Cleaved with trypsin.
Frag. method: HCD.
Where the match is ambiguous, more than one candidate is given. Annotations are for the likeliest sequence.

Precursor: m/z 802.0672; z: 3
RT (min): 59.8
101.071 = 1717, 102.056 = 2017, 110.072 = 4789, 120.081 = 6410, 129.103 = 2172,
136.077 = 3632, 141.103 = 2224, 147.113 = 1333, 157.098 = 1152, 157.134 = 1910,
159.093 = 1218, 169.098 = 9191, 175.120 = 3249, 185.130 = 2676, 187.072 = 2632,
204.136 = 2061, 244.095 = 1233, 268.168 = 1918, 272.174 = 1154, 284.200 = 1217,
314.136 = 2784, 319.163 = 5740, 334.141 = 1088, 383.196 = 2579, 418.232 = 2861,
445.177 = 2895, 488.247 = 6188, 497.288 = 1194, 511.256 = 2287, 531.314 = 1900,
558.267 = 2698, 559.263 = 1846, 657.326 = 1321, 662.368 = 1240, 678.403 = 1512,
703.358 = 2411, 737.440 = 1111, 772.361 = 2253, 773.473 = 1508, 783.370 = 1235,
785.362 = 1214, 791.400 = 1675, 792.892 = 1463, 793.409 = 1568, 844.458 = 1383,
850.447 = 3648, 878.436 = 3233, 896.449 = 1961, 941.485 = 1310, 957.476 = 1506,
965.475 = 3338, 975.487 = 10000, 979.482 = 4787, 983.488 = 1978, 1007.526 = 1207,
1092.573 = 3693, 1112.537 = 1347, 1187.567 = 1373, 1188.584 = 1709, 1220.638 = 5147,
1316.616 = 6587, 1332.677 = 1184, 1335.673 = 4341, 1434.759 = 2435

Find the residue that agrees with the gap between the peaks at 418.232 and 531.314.
Spacing 113.082 -> leucine or isoleucine (L/I), residue mass 113.084.

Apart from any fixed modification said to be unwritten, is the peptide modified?
Yes. Modification(s): deamidation on N21.

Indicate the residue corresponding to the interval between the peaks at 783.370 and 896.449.
Between the peaks lies a gap of 113.079, matching leucine or isoleucine (L/I), for which the residue mass is 113.084.

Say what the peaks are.
y1+ at 147.113; y2+ at 204.136; y3+ at 319.163; y4+ at 418.232; y5+ at 531.314; y7+ at 791.400; y8+ at 878.436; y9+ at 975.487; y9++ at 488.247; b2+ at 185.130; b8+ at 783.370; b9+ at 896.449; b10+ at 983.488; b12+ at 1187.567; b13+ at 1316.616; y1-H2O+ at 129.103; y9-H2O+ at 957.476; b3-H2O+ at 268.168; b10-H2O+ at 965.475; b11-H2O+ at 1112.537; a2+ at 157.134; internal GE at 187.072; internal PSE at 314.136; internal FGE at 334.141; internal PSEM at 445.177; Imm-E at 102.056; Imm-H at 110.072; Imm-F at 120.081

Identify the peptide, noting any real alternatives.
IATGTHSDLSFGELPSEMIVN(deam)GK
Chance of being right: 99%
Competing matches: n/a

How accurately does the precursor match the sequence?
The theoretical value, m/z 802.0615, yields a relative error of +7.1 ppm.

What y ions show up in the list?
y1, y2, y3, y4, y5, y7, y8 and y9.

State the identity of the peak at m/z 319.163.
The ion observed at m/z 319.163 is y3+. It represents the last 3 residues (NGK), charge 1+.

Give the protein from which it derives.
Mitochondrial inner membrane i-AAA protease supercomplex subunit MGR1 (MGR1, P25573), residues 87 to 109.